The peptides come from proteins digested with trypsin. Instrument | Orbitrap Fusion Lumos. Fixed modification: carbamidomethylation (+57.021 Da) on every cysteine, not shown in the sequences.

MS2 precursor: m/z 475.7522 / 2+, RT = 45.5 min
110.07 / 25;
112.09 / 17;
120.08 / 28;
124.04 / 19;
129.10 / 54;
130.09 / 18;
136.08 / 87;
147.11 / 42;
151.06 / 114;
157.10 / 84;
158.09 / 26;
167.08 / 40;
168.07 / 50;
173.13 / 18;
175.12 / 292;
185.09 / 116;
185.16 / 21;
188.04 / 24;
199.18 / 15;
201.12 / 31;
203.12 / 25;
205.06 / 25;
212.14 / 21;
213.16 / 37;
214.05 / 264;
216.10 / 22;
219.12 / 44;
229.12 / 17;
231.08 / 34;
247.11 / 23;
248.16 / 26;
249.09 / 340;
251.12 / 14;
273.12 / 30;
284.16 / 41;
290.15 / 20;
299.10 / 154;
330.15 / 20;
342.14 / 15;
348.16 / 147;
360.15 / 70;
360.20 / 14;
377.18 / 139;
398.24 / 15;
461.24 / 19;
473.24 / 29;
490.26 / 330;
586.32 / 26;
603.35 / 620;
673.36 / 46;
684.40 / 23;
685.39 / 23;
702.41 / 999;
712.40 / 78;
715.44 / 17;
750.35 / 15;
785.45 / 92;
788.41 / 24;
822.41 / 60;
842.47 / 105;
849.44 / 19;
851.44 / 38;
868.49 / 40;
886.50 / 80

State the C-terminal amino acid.
Arginine, written R.

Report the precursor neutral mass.
(m/z − 1.00728) × 2 = 949.490 Da.

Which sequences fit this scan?
1. TM[+15.9949]VLISDR (0.99)

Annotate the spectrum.
y1 at 175.12, y2 at 290.15, y3 at 377.18, y4 at 490.26, y5 at 603.35, y6 at 702.41, y7 at 849.44, b2 at 249.09, b3 at 348.16, b4 at 461.24, y1-NH3 at 158.09, y2-NH3 at 273.12, y3-NH3 at 360.15, y4-NH3 at 473.24, y5-NH3 at 586.32, y6-H2O at 684.40, y6-NH3 at 685.39, y7-CH4SO at 785.45, b2-CH4SO at 185.09, b2-H2O at 231.08, b3-CH4SO at 284.16, b3-H2O at 330.15, int. IS-CO at 173.13, int. VL-CO at 185.16, int. IS at 201.12, int. VL at 213.16, int. M[+15.9949]V-CO at 219.12, int. M[+15.9949]V at 247.11, int. M[+15.9949]VL at 360.20, R-NH3 immonium at 112.09